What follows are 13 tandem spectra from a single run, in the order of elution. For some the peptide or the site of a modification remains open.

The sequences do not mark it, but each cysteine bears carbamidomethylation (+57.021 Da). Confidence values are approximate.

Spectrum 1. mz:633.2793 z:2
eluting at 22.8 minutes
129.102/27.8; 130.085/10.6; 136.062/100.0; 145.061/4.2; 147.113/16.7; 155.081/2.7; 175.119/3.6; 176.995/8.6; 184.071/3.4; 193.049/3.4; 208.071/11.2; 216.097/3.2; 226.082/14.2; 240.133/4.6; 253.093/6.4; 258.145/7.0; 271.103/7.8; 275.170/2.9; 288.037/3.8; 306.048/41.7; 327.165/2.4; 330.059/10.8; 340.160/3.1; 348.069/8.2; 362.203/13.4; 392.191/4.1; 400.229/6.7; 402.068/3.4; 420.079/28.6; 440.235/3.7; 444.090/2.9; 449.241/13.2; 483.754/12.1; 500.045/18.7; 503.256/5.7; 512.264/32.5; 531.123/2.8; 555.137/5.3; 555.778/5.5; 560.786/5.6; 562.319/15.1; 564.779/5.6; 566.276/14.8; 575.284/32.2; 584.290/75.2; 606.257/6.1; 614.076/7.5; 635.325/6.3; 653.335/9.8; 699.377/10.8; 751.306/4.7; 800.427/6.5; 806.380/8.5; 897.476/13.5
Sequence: GSGS[Phospho]PTHSLSQK
Reliability: 0.99
Modifications: phosphorylation on S4
Cleavages seen: 8 of 11
Source protein: Protein PIMREG (PIMREG, Q9BSJ6)
Fragment assignments:
129.10,y1-H2O+
130.09,y1-NH3+
145.06,b2+
147.11,y1+
184.07,b3-H2O+
258.15,y2-NH3+
271.10,b4-H3PO4+
275.17,y2+
362.20,y3+
440.24,y8-H2O++
449.24,y8++
483.75,y9-H3PO4++
512.26,y10-H3PO4++
555.78,y11-H3PO4++
562.32,y5+
584.29,parent-H3PO4++
606.26,b7-H3PO4+
699.38,y6+
800.43,y7+
806.38,b9-H3PO4+
897.48,y8+

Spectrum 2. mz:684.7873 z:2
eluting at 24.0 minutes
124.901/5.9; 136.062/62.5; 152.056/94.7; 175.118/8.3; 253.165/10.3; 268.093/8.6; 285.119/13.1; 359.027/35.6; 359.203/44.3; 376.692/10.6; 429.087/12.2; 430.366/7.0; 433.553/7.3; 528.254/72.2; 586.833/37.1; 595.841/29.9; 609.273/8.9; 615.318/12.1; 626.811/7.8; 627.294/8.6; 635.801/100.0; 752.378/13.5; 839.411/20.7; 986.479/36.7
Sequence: SQS[Phospho]FSHQQPSR
Reliability: 0.90
Other contenders: S[Phospho]QSFSHQQPSR, 0.05
The site of the modification is ambiguous.
Modifications: phosphorylation on S3
Cleavages seen: 6 of 10
Source protein: Trafficking protein particle complex subunit 14 (TRAPPC14, Q8WVR3)
Fragment assignments (top candidate):
175.12,y1+
285.12,b3-H3PO4+
359.20,y3+
376.69,y6++
528.25,y9-H3PO4++
615.32,y5+
635.80,parent-H3PO4++
752.38,y6+
839.41,y7+
986.48,y8+

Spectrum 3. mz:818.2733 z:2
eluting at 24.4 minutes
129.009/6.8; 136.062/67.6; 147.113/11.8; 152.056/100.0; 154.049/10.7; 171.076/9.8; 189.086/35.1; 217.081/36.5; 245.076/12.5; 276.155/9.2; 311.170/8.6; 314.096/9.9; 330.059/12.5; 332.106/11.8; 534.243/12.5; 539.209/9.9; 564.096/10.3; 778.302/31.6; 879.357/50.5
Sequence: SEDES[Phospho]ETEDEEEK
Reliability: 0.95
Modifications: phosphorylation on S5
Cleavages seen: 7 of 12
Source protein: DNA replication licensing factor MCM3 (MCM3, P25205)
Fragment assignments:
147.11,y1+
189.09,a2+
217.08,b2+
245.08,int. ED
276.16,y2+
314.10,b3-H2O+
332.11,b3+
534.24,y4+
539.21,y9-H3PO4++
778.30,y6+
879.36,y7+

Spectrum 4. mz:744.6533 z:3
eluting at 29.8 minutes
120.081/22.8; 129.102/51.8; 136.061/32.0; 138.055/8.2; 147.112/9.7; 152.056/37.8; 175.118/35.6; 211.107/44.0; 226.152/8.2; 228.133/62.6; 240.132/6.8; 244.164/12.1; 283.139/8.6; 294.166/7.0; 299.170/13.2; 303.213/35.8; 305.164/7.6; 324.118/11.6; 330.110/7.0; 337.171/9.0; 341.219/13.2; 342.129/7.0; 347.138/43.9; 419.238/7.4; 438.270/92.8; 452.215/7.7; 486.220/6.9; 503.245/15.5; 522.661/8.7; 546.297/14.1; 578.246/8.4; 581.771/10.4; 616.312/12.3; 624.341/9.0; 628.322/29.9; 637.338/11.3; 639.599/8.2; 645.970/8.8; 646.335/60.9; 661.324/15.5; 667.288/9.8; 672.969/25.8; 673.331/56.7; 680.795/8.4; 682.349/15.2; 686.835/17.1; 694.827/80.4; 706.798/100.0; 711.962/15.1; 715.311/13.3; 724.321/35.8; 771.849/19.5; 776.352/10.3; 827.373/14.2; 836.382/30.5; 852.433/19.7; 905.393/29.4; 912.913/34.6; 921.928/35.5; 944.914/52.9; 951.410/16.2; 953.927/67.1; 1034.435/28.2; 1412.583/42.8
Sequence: VQAM[Oxidation]QISS[Phospho]EKEEDDNEKR
Reliability: 0.75
Other contenders: VQAM[Oxidation]QIS[Phospho]SEKEEDDNEKR, 0.25
The site of the modification is ambiguous.
Source protein: Protein CDV3 homolog (CDV3, Q9UKY7)
Fragment assignments (top candidate):
175.12,y1+
211.11,b2-NH3+
228.13,b2+
299.17,b3+
303.21,y2+
347.14,int. QAM[Oxidation]
546.30,y4+
581.77,y9++
661.32,y5+
680.80,y11-H3PO4++
724.32,y12-H3PO4++
776.35,y6+
905.39,y7+
953.93,y16-H3PO4++
1034.44,y8+

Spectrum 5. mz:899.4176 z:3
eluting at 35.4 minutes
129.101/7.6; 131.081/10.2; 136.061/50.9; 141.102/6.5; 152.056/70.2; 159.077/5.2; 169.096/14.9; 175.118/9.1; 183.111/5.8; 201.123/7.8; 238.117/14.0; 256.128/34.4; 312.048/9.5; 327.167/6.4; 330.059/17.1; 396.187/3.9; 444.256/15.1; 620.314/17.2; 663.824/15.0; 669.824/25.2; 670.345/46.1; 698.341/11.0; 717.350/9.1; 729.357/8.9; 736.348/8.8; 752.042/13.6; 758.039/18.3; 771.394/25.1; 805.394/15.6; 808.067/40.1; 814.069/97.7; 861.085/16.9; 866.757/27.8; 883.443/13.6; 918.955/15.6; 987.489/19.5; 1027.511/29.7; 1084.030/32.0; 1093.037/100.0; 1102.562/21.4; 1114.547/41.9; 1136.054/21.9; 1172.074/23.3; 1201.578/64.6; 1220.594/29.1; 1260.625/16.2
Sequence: SAPASPNHAGVLSAHSSGAQTPES[Phospho]LSR
Reliability: 0.50
Other contenders: SAPASPNHAGVLSAHSSGAQTPESLS[Phospho]R, 0.45
The site of the modification is ambiguous.
Source protein: Forkhead box protein K2 (FOXK2, Q01167)
Fragment assignments (top candidate):
131.08,a2+
141.10,int. AP-CO
159.08,b2+
169.10,int. AP
175.12,y1+
183.11,int. LS-H2O
201.12,int. LS
238.12,b3-H2O+
256.13,b3+
327.17,b4+
396.19,b5-H2O+
444.26,y4-H3PO4+
669.82,y13-H3PO4++
670.35,y6-H3PO4+
771.39,y7-H3PO4+
805.39,y16-H3PO4++
866.76,parent-H3PO4+++
883.44,y18-H3PO4++
918.96,y19-H3PO4++
987.49,y20-H3PO4++
1027.51,y10-H3PO4+
1093.04,y22-H3PO4++
1102.56,b12+
1114.55,y11-H3PO4+
1172.07,y24-H3PO4++
1201.58,y12-H3PO4+
1220.59,y25-H3PO4++
1260.63,b14+

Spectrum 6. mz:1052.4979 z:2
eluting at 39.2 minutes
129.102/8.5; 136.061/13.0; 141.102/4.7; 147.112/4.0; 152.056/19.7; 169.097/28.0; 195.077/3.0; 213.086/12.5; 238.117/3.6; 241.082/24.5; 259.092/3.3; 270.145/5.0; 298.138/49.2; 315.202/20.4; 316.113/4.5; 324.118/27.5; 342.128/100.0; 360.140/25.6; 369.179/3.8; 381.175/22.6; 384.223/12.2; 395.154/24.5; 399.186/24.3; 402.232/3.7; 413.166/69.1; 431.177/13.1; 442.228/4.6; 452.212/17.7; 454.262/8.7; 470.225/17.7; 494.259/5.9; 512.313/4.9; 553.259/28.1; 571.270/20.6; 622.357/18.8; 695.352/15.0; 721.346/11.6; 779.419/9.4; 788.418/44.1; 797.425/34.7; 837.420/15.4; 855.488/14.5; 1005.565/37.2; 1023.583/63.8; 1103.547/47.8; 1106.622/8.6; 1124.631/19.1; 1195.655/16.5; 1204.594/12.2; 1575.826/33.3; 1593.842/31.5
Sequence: [Acetyl]-SETAPAETATPAPVEKS[Phospho]PAK
Reliability: 0.55
Other contenders: [Acetyl]-SETAPAET[Phospho]ATPAPVEKSPAK, 0.25; [Acetyl]-SETAPAETAT[Phospho]PAPVEKSPAK, 0.10
The site of the modification is ambiguous.
Source protein: Histone H1.5 (H1-5, P16401)
Fragment assignments (top candidate):
129.10,y1-H2O+
141.10,int. AP-CO
147.11,y1+
169.10,int. AP
241.08,b2-H2O+
259.09,b2+
270.15,int. TAP
298.14,int. PAE
315.20,y3+
342.13,b3-H2O+
360.14,b3+
369.18,int. APAE
384.22,y4-H3PO4+
399.19,int. ETAP
413.17,b4-H2O+
431.18,b4+
454.26,int. PVEK
470.23,int. PAETA
494.26,int. PAPVE
512.31,y5-H3PO4+
571.27,int. PAETAT
622.36,int. PAPVEK
788.42,y16-H3PO4++
1005.57,y10-H3PO4+
1103.55,y10+
1106.62,y11-H3PO4+
1204.59,y11+
1575.83,y16-H3PO4+

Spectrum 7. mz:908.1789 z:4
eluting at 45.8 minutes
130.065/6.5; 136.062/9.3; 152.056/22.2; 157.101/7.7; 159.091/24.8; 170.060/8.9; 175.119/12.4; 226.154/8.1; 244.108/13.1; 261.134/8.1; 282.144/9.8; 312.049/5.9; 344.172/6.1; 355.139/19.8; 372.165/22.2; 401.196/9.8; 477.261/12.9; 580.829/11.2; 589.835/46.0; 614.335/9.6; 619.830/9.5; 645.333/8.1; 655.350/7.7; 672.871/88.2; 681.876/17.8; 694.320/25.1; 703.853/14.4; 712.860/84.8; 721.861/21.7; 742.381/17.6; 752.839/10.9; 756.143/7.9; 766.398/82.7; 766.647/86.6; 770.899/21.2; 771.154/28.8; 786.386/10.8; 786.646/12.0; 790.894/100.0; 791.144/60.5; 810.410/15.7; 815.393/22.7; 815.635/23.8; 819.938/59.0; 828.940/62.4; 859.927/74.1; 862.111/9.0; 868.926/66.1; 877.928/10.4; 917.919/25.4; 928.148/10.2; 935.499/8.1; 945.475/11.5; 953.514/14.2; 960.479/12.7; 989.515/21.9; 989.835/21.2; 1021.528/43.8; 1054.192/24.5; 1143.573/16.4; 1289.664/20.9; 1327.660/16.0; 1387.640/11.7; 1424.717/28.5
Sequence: WGQPPSPTPVPRPPDADPNT[Phospho]PS[Phospho]PKPLEGRPER
Reliability: 0.40
Other contenders: WGQPPS[Phospho]PTPVPRPPDADPNTPS[Phospho]PKPLEGRPER, 0.30; WGQPPSPT[Phospho]PVPRPPDADPNTPS[Phospho]PKPLEGRPER, 0.15
The site of the modification is ambiguous.
Source protein: Chromodomain-helicase-DNA-binding protein 4 (CHD4, Q14839)
Fragment assignments (top candidate):
159.09,immonium W
175.12,y1+
244.11,b2+
282.14,int. PPS
344.17,a3+
355.14,b3-NH3+
372.17,b3+
477.26,y8++
580.83,y10-H2O++
589.84,y10++
614.34,y5+
672.87,y12-H3PO4++
712.86,y12-H2O++
721.86,y12++
815.39,y29++++
868.93,y15-H3PO4++
917.92,y15++
935.50,y8-H2O+
953.51,y8+
1327.66,y11-H2O+

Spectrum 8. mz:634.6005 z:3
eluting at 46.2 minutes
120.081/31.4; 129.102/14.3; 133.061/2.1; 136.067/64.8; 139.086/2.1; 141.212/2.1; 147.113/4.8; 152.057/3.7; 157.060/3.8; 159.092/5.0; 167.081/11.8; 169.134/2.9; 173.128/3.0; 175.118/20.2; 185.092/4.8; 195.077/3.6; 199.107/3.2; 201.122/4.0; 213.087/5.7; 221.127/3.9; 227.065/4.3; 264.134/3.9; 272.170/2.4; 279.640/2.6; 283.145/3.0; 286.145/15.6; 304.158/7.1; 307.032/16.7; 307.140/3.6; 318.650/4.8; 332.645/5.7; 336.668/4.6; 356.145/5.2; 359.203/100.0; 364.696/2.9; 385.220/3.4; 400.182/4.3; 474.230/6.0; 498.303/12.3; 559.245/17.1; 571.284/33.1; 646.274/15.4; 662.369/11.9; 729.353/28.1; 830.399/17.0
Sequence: SS[Phospho]PCIHYFTGTPDPSR
Reliability: 0.80
Other contenders: S[Phospho]SPCIHYFTGTPDPSR, 0.15
The site of the modification is ambiguous.
Source protein: Secernin-1 (SCRN1, Q12765)
Fragment assignments (top candidate):
120.08,immonium F
157.06,b2-H3PO4+
167.08,int. PS-H2O
175.12,y1+
185.09,int. PS
199.11,int. TP
213.09,int. PD
286.15,y5++
332.65,b6-H3PO4++
336.67,y6++
359.20,y3+
474.23,y4+
571.28,y5+
729.35,y7+
830.40,y8+

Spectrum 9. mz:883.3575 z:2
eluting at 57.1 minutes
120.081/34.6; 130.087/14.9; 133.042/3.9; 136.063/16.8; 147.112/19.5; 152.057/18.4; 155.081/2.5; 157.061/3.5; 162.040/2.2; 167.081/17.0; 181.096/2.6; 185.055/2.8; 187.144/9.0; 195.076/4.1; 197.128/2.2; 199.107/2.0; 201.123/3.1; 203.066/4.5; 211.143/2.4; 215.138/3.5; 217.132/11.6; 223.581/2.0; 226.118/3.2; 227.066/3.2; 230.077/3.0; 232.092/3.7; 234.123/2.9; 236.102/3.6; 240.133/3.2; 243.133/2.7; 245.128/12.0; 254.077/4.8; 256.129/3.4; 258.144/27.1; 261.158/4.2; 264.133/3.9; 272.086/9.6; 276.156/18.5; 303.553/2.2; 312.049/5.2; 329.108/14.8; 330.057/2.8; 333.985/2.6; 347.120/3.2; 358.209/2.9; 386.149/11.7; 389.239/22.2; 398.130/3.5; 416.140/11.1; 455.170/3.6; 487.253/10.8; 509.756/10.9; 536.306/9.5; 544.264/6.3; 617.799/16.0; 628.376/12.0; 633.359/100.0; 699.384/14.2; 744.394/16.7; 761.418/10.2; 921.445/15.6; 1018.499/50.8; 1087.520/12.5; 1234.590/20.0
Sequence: DSSGSFS[Phospho]PCQPFLEK
Reliability: 0.99
Modifications: phosphorylation on S7
Cleavages seen: 10 of 14
Source protein: Uncharacterized protein C15orf39 (C15orf39, Q6ZRI6)
Fragment assignments:
120.08,immonium F
130.09,y1-NH3+
133.04,immonium C(cam)
147.11,y1+
185.06,b2-H2O+
203.07,b2+
215.14,int. LE-CO
217.13,int. PF-CO
226.12,int. QP
232.09,int. SSG
243.13,int. LE
245.13,int. PF
258.14,y2-H2O+
261.16,int. FL
272.09,b3-H2O+
276.16,y2+
329.11,b4-H2O+
347.12,b4+
358.21,int. PFL
386.15,int. PCQ
389.24,y3+
416.14,b5-H2O+
487.25,int. PFLE
509.76,y8++
536.31,y4+
544.26,y9-H3PO4++
617.80,y10-H3PO4++
633.36,y5+
744.39,y6-NH3+
761.42,y6+
921.45,y7+
1018.50,y8+
1087.52,y9-H3PO4+
1234.59,y10-H3PO4+

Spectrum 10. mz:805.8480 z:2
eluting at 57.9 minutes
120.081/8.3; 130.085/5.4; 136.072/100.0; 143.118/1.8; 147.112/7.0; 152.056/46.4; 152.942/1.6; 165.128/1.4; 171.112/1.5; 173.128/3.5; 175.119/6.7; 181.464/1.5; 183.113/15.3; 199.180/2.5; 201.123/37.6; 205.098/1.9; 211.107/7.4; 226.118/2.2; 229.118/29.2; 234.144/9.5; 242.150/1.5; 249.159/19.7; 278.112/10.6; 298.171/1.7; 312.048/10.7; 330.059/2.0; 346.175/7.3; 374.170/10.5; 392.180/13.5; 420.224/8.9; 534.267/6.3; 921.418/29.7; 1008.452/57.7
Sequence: EVYLSGS[Phospho]FNNWSK
Reliability: 0.90
Other contenders: EVYLS[Phospho]GSFNNWSK, 0.10
The site of the modification is ambiguous.
Modifications: phosphorylation on S7
Cleavages seen: 6 of 12
Source protein: 5'-AMP-activated protein kinase subunit beta-1 (PRKAB1, Q9Y478)
Fragment assignments (top candidate):
120.08,immonium F
130.09,y1-NH3+
147.11,y1+
201.12,a2+
211.11,b2-H2O+
229.12,b2+
234.14,y2+
374.17,b3-H2O+
392.18,b3+
420.22,y3+
534.27,y4+
921.42,y8-H3PO4+
1008.45,y9-H3PO4+

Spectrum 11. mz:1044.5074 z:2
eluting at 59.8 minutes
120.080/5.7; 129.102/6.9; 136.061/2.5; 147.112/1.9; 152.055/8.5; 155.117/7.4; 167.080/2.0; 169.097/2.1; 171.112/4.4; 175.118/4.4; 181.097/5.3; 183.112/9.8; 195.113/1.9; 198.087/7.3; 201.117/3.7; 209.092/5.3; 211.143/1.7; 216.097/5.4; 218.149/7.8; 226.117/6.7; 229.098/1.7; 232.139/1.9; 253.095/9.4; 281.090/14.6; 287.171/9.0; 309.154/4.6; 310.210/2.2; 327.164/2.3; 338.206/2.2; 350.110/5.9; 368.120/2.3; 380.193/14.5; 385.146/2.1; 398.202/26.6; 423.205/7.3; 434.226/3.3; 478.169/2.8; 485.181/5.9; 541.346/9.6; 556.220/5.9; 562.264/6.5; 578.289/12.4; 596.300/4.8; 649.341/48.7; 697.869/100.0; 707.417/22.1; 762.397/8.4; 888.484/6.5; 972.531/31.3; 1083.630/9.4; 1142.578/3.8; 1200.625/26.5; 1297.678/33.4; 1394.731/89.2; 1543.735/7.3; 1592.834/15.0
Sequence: S[Phospho]LSQPTPPPMPILSQSEAK
Reliability: 0.98
Modifications: phosphorylation on S1
Cleavages seen: 11 of 18
Source protein: Microtubule-actin cross-linking factor 1, isoforms 6/7 (MACF1, O94854)
Fragment assignments:
129.10,y1-H2O+
147.11,y1+
183.11,b2-H3PO4+
195.11,int. PP
198.09,int. SQ-H2O
211.14,int. PI
216.10,int. SQ
218.15,y2+
226.12,int. QP
229.10,int. PM
253.10,a2+
281.09,b2+
309.15,int. QPT-H2O
327.16,int. QPT
350.11,b3-H2O+
368.12,b3+
398.20,b4-H3PO4+
423.21,int. PPPM
434.23,y4+
478.17,b4-H2O+
596.30,b6-H3PO4+
649.34,y12++
697.87,y13++
762.40,y7+
972.53,y9+
1200.63,y11+
1297.68,y12+
1394.73,y13+
1592.83,y15+

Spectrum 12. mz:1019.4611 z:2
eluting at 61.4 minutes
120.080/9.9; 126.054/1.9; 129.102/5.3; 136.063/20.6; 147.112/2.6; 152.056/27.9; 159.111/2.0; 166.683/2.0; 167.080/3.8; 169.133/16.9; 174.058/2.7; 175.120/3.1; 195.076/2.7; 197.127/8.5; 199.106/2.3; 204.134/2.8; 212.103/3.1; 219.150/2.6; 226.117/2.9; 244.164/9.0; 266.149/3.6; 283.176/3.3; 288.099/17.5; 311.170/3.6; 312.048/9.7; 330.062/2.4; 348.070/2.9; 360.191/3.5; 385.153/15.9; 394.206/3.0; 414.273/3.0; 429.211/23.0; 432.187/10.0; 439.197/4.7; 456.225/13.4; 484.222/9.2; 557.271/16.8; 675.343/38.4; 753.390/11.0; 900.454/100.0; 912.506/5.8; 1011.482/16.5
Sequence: [Acetyl]-MNPVYS[Phospho]PVQPGAPYGNPK
Reliability: 0.85
Modifications: acetylation on the N-terminus and phosphorylation on S6
Cleavages seen: 8 of 17
Source protein: Protein FAM168A (FAM168A, Q92567)
Fragment assignments:
129.10,y1-H2O+
147.11,y1+
169.13,int. PV-CO
174.06,b1+
197.13,int. PV
212.10,int. NP
226.12,int. QP
244.16,y2+
288.10,b2+
311.17,int. NPV
360.19,int. PVY
385.15,b3+
432.19,int. PYGN
456.23,a4+
484.22,b4+
675.34,y6+
900.45,y9+
1011.48,y10-NH3+

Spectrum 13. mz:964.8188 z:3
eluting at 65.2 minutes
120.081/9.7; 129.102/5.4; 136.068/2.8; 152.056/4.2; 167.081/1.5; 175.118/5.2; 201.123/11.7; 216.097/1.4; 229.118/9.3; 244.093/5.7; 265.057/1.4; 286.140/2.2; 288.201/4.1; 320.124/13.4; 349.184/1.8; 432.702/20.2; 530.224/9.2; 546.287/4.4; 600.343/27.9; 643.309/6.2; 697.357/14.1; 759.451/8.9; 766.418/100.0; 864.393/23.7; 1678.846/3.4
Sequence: EVFGDLLLTKPTEASADQLPS[Phospho]PSQLR
Reliability: 0.60
Fragment assignments:
120.08,immonium F
175.12,y1+
201.12,a2+
216.10,int. SQ
229.12,b2+
244.09,int. DQ
265.06,int. PS[Phospho]
286.14,int. GDL
288.20,y2+
320.12,int. FGD
432.70,y7++
530.22,b5-H2O+
600.34,y5+
643.31,b6-H2O+
766.42,y7-H3PO4+
864.39,y7+
1678.85,y16-H3PO4+

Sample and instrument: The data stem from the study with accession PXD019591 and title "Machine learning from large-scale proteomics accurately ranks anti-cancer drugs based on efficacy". The sample was prepared from Homo sapiens. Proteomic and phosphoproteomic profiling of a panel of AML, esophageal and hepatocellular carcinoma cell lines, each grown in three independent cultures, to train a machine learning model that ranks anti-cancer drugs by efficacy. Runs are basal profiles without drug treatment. The digesting enzyme was trypsin. The spectra were recorded on Q Exactive Plus.